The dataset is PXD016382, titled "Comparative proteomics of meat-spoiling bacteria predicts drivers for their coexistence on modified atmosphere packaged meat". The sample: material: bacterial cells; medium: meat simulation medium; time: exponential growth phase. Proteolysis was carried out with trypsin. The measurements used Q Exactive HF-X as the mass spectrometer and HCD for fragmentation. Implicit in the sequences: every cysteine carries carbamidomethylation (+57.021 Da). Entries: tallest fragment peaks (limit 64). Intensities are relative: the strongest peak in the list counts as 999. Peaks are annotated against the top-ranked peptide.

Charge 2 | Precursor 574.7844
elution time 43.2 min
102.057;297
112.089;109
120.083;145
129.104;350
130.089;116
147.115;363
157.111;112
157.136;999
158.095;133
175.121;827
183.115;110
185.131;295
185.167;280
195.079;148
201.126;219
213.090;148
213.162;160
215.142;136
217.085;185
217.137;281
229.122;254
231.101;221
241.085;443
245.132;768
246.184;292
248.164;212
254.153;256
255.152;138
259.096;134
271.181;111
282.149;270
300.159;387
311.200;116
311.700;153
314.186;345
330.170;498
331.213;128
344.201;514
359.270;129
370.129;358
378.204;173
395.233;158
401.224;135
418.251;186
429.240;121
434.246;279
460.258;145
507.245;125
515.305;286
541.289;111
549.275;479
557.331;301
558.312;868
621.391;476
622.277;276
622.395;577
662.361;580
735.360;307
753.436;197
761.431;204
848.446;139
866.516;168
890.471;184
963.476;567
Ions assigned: a1 = 102.06; y1-H2O = 129.10; y1-NH3 = 130.09; y1 = 147.12; a2 = 231.10; b2-H2O = 241.09; y2 = 248.16; b2 = 259.10; b3-H2O = 370.13; y3 = 434.25; y4 = 549.28; y5 = 662.36; y6 = 761.43; y7 = 890.47
Candidate: EEEVIDWTK
ID confidence: very strong, 99%
Mods: none; Calculated mass: 1147.5397 Da; Matched intensity: 23%; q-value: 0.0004; Protein match: Methionyl-tRNA formyltransferase (fmt, A0A5F0MC97); Protein positions: 208-216; Organism: Carnobacterium divergens; Neutral mass: 1147.554 Da; Order taken from the database: none